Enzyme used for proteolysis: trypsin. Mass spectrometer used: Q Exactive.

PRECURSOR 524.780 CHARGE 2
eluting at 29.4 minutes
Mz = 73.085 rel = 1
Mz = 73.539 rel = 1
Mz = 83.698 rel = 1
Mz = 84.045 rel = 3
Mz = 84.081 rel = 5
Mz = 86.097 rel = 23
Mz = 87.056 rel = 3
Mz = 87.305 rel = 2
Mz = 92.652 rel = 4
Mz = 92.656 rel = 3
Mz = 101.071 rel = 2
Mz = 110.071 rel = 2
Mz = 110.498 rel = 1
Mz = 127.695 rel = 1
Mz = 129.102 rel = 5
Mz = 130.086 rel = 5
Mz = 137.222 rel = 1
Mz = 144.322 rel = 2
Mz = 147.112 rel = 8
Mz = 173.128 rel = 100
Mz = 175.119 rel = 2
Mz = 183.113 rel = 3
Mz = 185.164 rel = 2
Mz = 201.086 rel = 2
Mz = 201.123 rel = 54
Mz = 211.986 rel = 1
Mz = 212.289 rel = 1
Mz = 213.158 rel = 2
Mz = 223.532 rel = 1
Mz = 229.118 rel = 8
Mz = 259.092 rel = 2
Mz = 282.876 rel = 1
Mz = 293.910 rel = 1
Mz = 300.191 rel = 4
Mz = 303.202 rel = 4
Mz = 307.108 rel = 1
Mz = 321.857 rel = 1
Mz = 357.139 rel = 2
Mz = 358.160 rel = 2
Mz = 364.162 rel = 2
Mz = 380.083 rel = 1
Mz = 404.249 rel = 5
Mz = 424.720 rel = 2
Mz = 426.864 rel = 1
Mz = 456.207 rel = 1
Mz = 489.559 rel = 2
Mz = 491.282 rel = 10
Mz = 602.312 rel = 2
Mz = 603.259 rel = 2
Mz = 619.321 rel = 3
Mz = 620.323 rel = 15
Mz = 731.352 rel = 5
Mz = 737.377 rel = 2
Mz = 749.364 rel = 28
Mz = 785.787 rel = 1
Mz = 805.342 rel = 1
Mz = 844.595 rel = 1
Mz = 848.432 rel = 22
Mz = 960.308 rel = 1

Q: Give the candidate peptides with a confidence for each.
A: SLVEESTGVK
Confidence: 99%

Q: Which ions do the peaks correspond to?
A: 147.112 = y1 | 303.202 = y3 | 404.249 = y4 | 491.282 = y5 | 620.323 = y6 | 749.364 = y7 | 848.432 = y8 | 424.720 = y8²⁺ | 201.123 = b2 | 300.191 = b3 | 129.102 = y1-H2O | 130.086 = y1-NH3 | 602.312 = y6-H2O | 731.352 = y7-H2O | 183.113 = b2-H2O | 173.128 = a2 | 185.164 = int. LV-CO | 213.158 = int. LV | 229.118 = int. VE | 259.092 = int. EE | 358.160 = int. VEE | 84.045 = imm E-H2O | 84.081 = imm K-NH3 | 86.097 = imm L/I

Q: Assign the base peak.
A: mz=173.128; ion=a2; description=the first 2 residues (SL), charge 1+, minus CO

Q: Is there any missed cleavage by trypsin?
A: No site was missed.